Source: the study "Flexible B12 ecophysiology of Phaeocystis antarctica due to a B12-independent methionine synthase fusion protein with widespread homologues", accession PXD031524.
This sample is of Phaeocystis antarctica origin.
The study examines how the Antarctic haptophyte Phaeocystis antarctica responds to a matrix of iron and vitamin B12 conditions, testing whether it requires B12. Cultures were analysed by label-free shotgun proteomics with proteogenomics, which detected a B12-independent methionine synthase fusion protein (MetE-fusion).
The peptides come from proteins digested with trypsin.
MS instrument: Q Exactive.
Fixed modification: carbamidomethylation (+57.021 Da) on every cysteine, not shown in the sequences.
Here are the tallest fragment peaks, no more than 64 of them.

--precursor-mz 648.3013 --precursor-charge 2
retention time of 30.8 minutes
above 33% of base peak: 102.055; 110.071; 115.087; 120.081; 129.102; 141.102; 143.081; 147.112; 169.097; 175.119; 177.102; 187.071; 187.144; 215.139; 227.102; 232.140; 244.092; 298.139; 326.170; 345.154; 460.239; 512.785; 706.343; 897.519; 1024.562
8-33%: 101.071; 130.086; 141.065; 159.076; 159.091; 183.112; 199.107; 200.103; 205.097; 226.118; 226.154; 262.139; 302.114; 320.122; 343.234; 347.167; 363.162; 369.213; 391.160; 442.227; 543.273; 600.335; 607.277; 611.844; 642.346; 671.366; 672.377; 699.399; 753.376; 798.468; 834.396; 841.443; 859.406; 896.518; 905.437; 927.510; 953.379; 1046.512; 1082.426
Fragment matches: imm(Q) = 101.071, imm(F) = 120.081, y1-H2O+ = 129.102, y1-NH3+ = 130.086, y1+ = 147.112, a2+ = 159.076, b2+ = 187.071, b3+ = 244.092, y2+ = 262.139, internal DGF = 320.122, b4+ = 391.160, y4-H2O+ = 442.227, y4+ = 460.239, y5-CH4SO+ = 543.273, y5+ = 607.277, y6-CH4SO+ = 642.346, y6+ = 706.343, y7+ = 834.396, y8-CH4SO+ = 841.443, y8+ = 905.437
ID: ADGFAQVM[Oxidation]PTDK
How sure: 99%
Modifications: oxidation on M8
Molecular formula: C55H86N14O20S
Monoisotopic mass: 1294.5864 Da
Intensity explained: 33%
Cleavages seen: 9 of 11
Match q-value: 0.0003
From protein: Plasma membrane ATPase (PANT1444_LOCUS19068, A0A7S0I0Q1)
Position in protein: 563-574
Protein's organism: Phaeocystis antarctica
Observed mass: 1294.588 Da
Order not shown by the fragments: A1-D2, P9-T10